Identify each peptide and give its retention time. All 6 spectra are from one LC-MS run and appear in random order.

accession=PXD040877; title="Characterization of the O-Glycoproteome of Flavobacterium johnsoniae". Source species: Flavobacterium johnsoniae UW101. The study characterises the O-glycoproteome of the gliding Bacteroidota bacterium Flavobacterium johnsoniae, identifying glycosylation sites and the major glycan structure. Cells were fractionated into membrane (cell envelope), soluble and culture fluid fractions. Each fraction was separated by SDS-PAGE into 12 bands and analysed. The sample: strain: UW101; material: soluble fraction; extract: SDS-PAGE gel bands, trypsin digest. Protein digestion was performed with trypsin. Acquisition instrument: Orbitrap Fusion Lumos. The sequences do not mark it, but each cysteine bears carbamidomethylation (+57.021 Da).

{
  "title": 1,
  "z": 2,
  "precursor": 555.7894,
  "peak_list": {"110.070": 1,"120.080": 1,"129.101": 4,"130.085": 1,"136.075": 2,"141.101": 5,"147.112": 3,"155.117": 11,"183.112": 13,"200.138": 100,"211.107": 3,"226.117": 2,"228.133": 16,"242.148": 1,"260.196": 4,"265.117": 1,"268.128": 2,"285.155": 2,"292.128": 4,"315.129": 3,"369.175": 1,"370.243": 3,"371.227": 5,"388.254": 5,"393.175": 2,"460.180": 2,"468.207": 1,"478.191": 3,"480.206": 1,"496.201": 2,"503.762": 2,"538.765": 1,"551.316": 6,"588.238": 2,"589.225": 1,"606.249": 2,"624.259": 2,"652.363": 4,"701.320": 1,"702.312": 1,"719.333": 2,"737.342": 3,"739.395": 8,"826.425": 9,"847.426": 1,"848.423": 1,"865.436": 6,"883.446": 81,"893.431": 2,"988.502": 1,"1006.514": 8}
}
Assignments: 147.11: y1 +K | 260.20: y2 +L | 388.25: y3 +Q | 551.32: y4 +Y | 652.36: y5 +T | 739.40: y6 +S | 826.43: y7 +S | 883.45: y8 +G | 228.13: b2 +NI | 285.16: b3 +G | 129.10: y1-H2O | 130.09: y1-NH3 | 370.24: y3-H2O | 371.23: y3-NH3 | 865.44: y8-H2O | 211.11: b2-NH3 | 268.13: b3-NH3 | 200.14: a2 | 242.15: QL internal | 265.12: TY internal | 292.13: YQ internal | 393.18: TYQ internal | 480.21: STYQ internal | 136.08: imm(Y)
Assignment: NIGSSTYQLK, secure
Recorded at 25.5 min

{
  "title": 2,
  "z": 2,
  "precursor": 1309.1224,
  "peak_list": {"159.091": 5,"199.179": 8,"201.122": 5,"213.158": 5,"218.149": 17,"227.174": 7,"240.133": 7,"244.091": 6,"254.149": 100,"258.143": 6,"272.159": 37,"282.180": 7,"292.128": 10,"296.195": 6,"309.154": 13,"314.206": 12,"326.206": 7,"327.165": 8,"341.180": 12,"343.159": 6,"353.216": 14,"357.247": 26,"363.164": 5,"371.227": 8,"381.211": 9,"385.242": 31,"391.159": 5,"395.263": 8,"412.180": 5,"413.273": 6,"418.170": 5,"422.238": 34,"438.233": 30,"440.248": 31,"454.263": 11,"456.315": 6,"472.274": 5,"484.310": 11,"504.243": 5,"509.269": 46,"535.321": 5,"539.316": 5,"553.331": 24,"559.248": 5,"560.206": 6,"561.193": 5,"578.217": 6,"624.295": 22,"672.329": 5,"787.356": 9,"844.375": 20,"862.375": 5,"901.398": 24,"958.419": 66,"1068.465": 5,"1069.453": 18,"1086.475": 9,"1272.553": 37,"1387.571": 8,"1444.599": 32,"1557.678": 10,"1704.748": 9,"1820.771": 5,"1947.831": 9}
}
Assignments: 218.15: y2 +AK | 381.21: y3 +Y | 438.23: y4 +G | 509.27: y5 +A | 624.30: y6 +D | 787.36: y7 +Y | 844.38: y8 +G | 901.40: y9 +G | 958.42: y10 +G | 1086.48: y11 +Q | 1272.55: y12 +W | 1387.57: y13 +D | 1444.60: y14 +G | 1557.68: y15 +L | 1704.75: y16 +F | 1947.83: y19 +GAD | 272.16: b3 +ASL | 385.24: b4 +I | 484.31: b5 +V | 201.12: y2-NH3 | 1068.47: y11-H2O | 1069.45: y11-NH3 | 254.15: b3-H2O | 553.33: b6-H2O | 357.25: a4 | 456.32: a5 | 199.18: LI-CO internal | 213.16: IV internal | 227.17: LI internal | 244.09: GAD internal | 292.13: AGY internal | 296.20: SLI-H2O internal | 314.21: SLI internal | 343.16: VGAD internal | 363.16: AGYA internal | 391.16: GADF internal | 413.27: SLIV internal | 159.09: imm(W)
Assignment: ASLIVSVGADFLGDWQGGGYDAGYAK, secure
Recorded at 47.6 min

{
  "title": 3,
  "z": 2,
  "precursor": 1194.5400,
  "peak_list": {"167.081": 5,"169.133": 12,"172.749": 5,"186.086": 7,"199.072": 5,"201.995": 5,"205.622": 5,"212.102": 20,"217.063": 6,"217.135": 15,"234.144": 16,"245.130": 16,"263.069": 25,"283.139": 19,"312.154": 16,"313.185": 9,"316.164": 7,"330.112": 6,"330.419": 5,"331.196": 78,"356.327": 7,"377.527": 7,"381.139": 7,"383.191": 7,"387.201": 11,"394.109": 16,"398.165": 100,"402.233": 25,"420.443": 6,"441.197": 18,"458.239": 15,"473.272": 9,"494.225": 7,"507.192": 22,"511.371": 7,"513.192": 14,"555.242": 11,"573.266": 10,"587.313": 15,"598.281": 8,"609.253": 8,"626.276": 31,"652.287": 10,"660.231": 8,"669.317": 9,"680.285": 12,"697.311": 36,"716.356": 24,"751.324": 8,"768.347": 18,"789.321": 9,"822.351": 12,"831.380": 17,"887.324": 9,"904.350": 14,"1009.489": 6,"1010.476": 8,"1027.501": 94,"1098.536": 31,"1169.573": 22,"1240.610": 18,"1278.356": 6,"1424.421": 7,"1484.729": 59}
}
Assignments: 234.14: y2 +SK | 331.20: y3 +P | 402.23: y4 +A | 473.27: y5 +A | 587.31: y6 +N | 716.36: y7 +E | 831.38: y8 +D | 1027.50: y10 +PV | 1098.54: y11 +A | 1169.57: y12 +A | 1240.61: y13 +A | 1484.73: y15 +PF | 245.13: b2 +LM | 507.19: b4 +M[+15.9949]D | 789.32: b7 +PNA | 904.35: b8 +D | 313.19: y3-H2O | 1009.49: y10-H2O | 1010.48: y10-NH3 | 887.32: b8-NH3 | 217.14: a2 | 186.09: NA internal | 212.10: PN internal | 263.07: M[+15.9949]D internal | 283.14: PNA internal | 312.15: PVD internal | 316.16: PFA internal | 383.19: APVD internal | 387.20: PFAA internal | 394.11: MM[+15.9949]D internal | 398.17: DPNA internal | 441.20: PVDE internal | 458.24: PFAAA internal | 555.24: PVDEN internal | 626.28: PVDENA internal
Assignment: LMM[+15.9949]DPNADPFAAAPVDENAAPSK, probable
Recorded at 36.0 min

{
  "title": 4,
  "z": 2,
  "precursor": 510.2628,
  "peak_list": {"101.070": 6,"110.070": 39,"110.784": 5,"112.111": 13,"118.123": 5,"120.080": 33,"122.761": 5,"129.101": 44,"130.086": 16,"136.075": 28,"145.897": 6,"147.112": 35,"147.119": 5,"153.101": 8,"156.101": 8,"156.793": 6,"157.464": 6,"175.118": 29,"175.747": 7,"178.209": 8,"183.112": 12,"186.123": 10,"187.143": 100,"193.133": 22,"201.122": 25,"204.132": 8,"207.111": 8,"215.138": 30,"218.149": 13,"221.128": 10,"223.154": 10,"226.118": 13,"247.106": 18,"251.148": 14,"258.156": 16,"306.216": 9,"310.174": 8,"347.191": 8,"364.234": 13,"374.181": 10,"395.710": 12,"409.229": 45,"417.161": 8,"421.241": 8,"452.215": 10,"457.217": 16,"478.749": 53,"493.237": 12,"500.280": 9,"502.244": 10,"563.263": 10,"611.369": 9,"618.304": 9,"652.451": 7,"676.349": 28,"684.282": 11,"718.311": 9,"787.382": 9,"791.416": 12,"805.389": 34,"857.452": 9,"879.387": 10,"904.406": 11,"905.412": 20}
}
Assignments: 147.11: y1 +K | 218.15: y2 +A | 347.19: y3 +E | 563.26: y5 +SE | 676.35: y6 +L | 805.39: y7 +E | 215.14: b2 +TL | 129.10: y1-H2O | 130.09: y1-NH3 | 201.12: y2-NH3 | 787.38: y7-H2O | 187.14: a2 | 417.16: SEEA internal
Assignment: TLELSEEAK, secure
Recorded at 25.5 min

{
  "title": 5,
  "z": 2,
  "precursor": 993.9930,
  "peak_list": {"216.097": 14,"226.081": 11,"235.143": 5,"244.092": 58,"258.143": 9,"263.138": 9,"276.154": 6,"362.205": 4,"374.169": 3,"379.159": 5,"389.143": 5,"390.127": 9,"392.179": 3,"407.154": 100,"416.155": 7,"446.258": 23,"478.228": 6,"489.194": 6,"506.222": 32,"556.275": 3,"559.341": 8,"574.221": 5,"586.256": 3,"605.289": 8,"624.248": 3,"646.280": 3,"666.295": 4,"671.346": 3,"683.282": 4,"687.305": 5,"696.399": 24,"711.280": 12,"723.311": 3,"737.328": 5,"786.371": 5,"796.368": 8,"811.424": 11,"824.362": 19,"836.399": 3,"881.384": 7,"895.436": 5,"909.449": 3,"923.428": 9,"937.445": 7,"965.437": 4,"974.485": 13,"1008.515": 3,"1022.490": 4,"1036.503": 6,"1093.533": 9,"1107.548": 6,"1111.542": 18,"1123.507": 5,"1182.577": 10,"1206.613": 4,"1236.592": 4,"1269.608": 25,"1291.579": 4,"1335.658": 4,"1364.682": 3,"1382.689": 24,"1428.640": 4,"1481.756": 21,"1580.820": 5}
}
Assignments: 276.15: y2 +EK | 446.26: y4 +GI | 559.34: y5 +I | 696.40: y6 +H | 811.42: y7 +D | 974.49: y8 +Y | 1111.54: y9 +H | 556.28: y9^2 | 1182.58: y10 +A | 1269.61: y11 +S | 1382.69: y12 +L | 1481.76: y13 +V | 1580.82: y14 +V | 244.09: b2 +NE | 407.15: b3 +Y | 506.22: b4 +V | 605.29: b5 +V | 1291.58: b11 | 1428.64: b12 +H | 258.14: y2-H2O | 1093.53: y9-H2O | 1364.68: y12-H2O | 226.08: b2-H2O | 389.14: b3-H2O | 390.13: b3-NH3 | 489.19: b4-NH3 | 216.10: a2 | 379.16: a3 | 478.23: a4 | 235.14: YV-CO internal | 263.14: YV internal | 362.21: YVV internal | 374.17: EYV-H2O internal | 392.18: EYV internal | 416.16: HYD internal
Assignment: NEYVVLSAHYDHIGIEK, secure
Recorded at 30.7 min

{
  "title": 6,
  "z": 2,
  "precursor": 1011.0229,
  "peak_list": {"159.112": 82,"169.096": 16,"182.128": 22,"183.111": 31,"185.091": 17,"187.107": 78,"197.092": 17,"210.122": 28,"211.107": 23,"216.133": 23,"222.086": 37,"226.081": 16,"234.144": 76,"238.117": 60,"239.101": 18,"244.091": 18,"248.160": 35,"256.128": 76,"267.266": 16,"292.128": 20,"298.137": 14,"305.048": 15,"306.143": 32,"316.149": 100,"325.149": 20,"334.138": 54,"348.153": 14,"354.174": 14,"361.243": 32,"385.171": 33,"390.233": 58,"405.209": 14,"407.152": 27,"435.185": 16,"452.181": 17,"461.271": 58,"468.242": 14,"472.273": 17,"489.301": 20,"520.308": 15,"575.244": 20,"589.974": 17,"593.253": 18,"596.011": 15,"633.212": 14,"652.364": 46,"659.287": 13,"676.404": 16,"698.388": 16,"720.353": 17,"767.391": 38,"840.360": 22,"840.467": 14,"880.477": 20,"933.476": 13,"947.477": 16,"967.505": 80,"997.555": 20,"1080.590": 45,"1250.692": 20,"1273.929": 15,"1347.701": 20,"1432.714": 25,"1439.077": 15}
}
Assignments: 248.16: y2 +TK | 361.24: y3 +I | 489.30: y4 +Q | 652.36: y5 +Y | 767.39: y6 +D | 880.48: y7 +I | 967.51: y8 +S | 1080.59: y9 +I | 1250.69: y11 +GL | 187.11: b2 +SV | 316.15: b3 +E | 472.27: y4-NH3 | 1347.70: y12-NH3 | 169.10: b2-H2O | 298.14: b3-H2O | 159.11: a2 | 405.21: YQI internal | 407.15: DYQ internal
Assignment: SVEVNQNGLISIDYQITK, secure
Recorded at 38.5 min